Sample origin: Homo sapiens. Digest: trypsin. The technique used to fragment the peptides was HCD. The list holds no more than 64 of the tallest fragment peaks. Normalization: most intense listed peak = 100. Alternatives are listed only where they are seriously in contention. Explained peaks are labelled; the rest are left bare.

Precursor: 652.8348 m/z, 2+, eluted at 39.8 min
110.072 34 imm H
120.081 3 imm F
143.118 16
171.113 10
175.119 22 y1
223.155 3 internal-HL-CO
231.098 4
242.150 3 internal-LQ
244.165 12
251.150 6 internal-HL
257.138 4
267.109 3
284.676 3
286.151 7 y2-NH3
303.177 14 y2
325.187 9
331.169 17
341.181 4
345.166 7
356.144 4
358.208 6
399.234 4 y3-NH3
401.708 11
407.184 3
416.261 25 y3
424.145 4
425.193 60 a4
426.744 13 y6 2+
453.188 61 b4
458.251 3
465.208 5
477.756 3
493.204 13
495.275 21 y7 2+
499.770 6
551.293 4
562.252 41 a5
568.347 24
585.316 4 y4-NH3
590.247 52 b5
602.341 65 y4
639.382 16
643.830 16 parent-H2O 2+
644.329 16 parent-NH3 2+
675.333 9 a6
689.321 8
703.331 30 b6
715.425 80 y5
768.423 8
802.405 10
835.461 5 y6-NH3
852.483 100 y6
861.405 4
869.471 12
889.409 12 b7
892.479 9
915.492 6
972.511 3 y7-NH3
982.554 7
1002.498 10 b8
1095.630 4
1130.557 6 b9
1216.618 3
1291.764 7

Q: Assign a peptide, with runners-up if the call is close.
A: [-17.0265]-QGFHHLWLQR
Probability: 0.99

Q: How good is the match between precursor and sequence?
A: The theoretical value, m/z 652.8360, yields a relative error of -1.8 ppm.

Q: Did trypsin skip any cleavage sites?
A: No, none.